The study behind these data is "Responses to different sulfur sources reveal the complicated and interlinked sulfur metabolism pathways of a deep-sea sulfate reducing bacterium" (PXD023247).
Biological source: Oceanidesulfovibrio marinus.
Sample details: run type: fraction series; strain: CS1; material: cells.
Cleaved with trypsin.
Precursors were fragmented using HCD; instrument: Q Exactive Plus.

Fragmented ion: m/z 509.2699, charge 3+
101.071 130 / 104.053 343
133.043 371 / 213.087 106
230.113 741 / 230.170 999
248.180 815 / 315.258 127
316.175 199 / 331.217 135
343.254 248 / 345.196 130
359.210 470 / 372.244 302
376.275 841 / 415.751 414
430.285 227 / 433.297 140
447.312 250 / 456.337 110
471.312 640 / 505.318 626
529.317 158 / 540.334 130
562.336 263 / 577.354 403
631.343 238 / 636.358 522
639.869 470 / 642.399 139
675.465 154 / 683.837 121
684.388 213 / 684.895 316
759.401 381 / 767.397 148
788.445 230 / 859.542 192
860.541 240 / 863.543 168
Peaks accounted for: imm(Q) = 101.071; imm(M) = 104.053; imm(C(cam)) = 133.043; whole tag = 230.170; b2 = 372.244; y1 = 376.275; b3 = 471.312; y2 = 505.318; b4 = 631.343; y3 = 636.358; b5 = 759.401; y4 = 767.397
Sequences that fit:
#1 [TMT6plex]-AAVC[Carbamidomethyl]QMMEK[TMT6plex], 99%
Formula: C58[13C]8H114N14[15N]2O18S3
Calculated mass: 1524.7868 Da
Precursor mass error: +0.7 ppm
Matched intensity: 43%
Cleavages seen: 7 of 8
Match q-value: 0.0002
Order taken from the database: A1-A2